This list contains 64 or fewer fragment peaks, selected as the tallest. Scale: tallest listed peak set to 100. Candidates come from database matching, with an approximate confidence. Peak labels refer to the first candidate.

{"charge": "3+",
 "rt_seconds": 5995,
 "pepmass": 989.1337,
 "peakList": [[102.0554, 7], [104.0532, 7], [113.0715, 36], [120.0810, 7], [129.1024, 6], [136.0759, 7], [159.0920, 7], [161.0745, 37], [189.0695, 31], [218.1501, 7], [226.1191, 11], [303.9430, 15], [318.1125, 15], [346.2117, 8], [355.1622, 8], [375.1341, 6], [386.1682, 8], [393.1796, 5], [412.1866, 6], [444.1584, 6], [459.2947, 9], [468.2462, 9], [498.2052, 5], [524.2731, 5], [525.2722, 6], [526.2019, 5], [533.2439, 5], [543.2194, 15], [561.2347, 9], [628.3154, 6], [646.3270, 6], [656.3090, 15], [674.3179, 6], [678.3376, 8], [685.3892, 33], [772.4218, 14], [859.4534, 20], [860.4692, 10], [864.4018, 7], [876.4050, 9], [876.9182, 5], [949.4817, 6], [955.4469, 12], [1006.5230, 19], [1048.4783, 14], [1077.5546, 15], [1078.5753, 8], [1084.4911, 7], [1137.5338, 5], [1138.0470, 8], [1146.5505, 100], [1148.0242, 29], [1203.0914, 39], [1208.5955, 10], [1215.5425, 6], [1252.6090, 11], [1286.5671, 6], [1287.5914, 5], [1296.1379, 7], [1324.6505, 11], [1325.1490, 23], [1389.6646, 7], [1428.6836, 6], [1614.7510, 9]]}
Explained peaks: 218.1501 [y2 +AK]; 346.2117 [y3 +Q]; 459.2947 [y4 +L]; 685.3892 [y6 +PE]; 772.4218 [y7 +S]; 859.4534 [y8 +S]; 1006.5230 [y9 +F]; 1077.5546 [y10 +A]; 1208.5955 [y11 +M]; 1428.6836 [y13 +GY]; 1614.7510 [y15 +GE]; 876.4050 [y16 2+ +H]; 955.4469 [y18 2+ +SA]; 1048.4783 [y19 2+ +W]; 1146.5505 [y21 2+ +PV]; 1203.0914 [y22 2+ +L]; 1252.6090 [y23 2+ +V]; 1296.1379 [y24 2+ +S]; 1324.6505 [y25 2+ +G]; 189.0695 [b2 +GM]; 318.1125 [b3 +E]; 375.1341 [b4 +G]; 561.2347 [b6 +SV]; 674.3179 [b7 +L]; 129.1024 [y1-H2O]; 1137.5338 [y21-H2O 2+]; 444.1584 [b5-H2O]; 543.2194 [b6-H2O]; 656.3090 [b7-H2O]; 161.0745 [a2]; 533.2439 [a6]; 646.3270 [a7]; 393.1796 [internal-AFSS]; 468.2462 [internal-PELQ]; 678.3376 [internal-PVWSAH]; 102.0554 [Imm-E]; 104.0532 [Imm-M]; 120.0810 [Imm-F]; 136.0759 [Imm-Y]; 159.0920 [Imm-W]; 1325.1490 [y25 2+ 13C]
Top candidate: GMEGSVLPVWSAHGEGYMAFSSPELQAK
Reliability: almost certain, 99%
Modifications: none
Calculated monoisotopic mass: 2964.3786 Da
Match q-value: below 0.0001
Source protein: Phosphoribosylformylglycinamidine synthase (Pfas, Q5SUR0)
Position in protein: 1220-1247
Taxon: Mus musculus
Measured neutral mass: 2964.379 Da
Residues the ladder does not order: G1-M2, P8-V9, S11-A12, G14-E15, G16-Y17, P23-E24, A27-K28

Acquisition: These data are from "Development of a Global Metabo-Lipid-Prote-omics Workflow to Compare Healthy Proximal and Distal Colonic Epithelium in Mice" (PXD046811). Sample species: Mus musculus. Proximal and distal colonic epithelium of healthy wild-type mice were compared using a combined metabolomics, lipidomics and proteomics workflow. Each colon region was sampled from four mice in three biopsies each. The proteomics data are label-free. Recorded for this sample: genotype: wild type; health: healthy. Digestion protease: trypsin. Instrument: Q Exactive HF-X, HCD.